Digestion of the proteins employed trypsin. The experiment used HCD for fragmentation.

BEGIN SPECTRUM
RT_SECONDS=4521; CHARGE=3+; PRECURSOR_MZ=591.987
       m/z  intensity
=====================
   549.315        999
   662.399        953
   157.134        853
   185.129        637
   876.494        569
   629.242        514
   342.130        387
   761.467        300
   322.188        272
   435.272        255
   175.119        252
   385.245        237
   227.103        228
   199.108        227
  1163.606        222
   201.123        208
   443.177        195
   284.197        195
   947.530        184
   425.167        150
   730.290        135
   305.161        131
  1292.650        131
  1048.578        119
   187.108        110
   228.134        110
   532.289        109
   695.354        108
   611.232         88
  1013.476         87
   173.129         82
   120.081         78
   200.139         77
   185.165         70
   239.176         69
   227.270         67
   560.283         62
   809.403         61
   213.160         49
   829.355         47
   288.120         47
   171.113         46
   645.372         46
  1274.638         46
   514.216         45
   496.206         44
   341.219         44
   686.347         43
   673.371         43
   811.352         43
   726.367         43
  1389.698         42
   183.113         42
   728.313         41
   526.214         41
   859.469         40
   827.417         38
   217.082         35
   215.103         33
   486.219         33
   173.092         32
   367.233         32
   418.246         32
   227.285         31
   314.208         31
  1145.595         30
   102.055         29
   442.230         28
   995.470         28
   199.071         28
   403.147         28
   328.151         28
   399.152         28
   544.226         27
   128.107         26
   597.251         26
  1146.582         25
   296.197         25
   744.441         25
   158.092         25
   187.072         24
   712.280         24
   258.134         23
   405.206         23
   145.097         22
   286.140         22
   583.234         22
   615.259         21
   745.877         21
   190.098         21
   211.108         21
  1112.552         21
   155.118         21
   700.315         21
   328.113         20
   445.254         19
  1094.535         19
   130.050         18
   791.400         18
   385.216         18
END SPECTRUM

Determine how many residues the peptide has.
Peptide length = 16 residues.

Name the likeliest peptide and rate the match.
ALVTPEDTADVLNIFR (very strong, 99%)

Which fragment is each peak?
102.055,E immonium
120.081,F immonium
145.097,internal-TA-CO
157.134,a2
158.092,y1-NH3
171.113,internal-TP-CO
173.092,internal-TA
173.129,internal-VT-CO
175.119,y1
183.113,internal-VT-H2O
185.129,b2
185.165,internal-LV-CO
187.072,internal-AD
187.108,internal-DV-CO
199.071,internal-DT-H2O
199.108,internal-TP
200.139,internal-LN-CO
201.123,internal-VT
213.160,internal-LV
215.103,internal-DV
217.082,internal-DT
227.103,internal-PE
228.134,internal-LN
284.197,b3
286.140,internal-ADV
288.120,internal-DTA
296.197,internal-LVT-H2O
305.161,y2-NH3
314.208,internal-LVT
322.188,y2
328.151,internal-TPE
341.219,internal-LNI
342.130,internal-PED
367.233,b4-H2O
385.245,b4
403.147,internal-DTAD
418.246,y3-NH3
435.272,y3
442.230,internal-DVLN
443.177,internal-TPED
514.216,internal-PEDTA
532.289,y4-NH3
549.315,y4
629.242,internal-PEDTAD
645.372,y5-NH3
662.399,y5
686.347,y12-H2O^2+
695.354,y12^2+
726.367,b7
744.441,y6-NH3
745.877,y13^2+
761.467,y6
809.403,b8-H2O
827.417,b8
859.469,y7-NH3
876.494,y7
947.530,y8
995.470,b10-H2O
1013.476,b10
1048.578,y9
1094.535,b11-H2O
1112.552,b11
1145.595,y10-H2O
1146.582,y10-NH3
1163.606,y10
1274.638,y11-H2O
1292.650,y11
1389.698,y12

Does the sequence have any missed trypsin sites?
The peptide contains none.

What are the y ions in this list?
y1, y2, y3, y4, y5, y6, y7, y8, y9, y10, y11, y12 and y13.